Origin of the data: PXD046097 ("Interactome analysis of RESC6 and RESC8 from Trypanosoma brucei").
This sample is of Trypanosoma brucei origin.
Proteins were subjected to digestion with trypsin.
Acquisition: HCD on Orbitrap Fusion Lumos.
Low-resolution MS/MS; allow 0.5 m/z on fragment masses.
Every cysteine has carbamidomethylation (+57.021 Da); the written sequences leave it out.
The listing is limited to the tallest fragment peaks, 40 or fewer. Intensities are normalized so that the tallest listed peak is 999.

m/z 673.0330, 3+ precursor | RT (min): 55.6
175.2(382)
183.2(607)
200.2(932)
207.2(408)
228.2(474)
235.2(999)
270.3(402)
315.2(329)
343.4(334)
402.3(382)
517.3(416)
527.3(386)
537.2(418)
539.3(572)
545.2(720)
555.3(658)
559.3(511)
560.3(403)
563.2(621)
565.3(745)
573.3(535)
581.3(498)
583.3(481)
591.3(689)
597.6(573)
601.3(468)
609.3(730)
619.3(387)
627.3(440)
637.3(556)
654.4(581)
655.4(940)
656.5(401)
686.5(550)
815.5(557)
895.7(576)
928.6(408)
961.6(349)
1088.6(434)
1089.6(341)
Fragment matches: 200.2 [a2], 565.3 [y13(3+)], 545.2 [b9(2+) or y8(2+)], 895.7 [y14(2+)], 597.6 [y14(3+)], 539.3 [y4], 815.5 [y6], 686.5 [y5], 228.2 [b2], 601.3 [y9(2+)], 1088.6 [y8], 928.6 [y7], 175.2 [y1], 402.3 [y3]
Ranking: {"QVPHLIQLCLEFHVQR": "99%"}
Formula: C91H145N27O23S | Monoisotopic mass: 2016.0727 Da | Mass error: +2.2 ppm | Share of listed intensity explained: 37% | Cleavages seen: 10 of 15 | Measured neutral mass: 2016.077 Da | Order not fixed by the main ion series: Q1-V2, H4-Q7, V14-Q15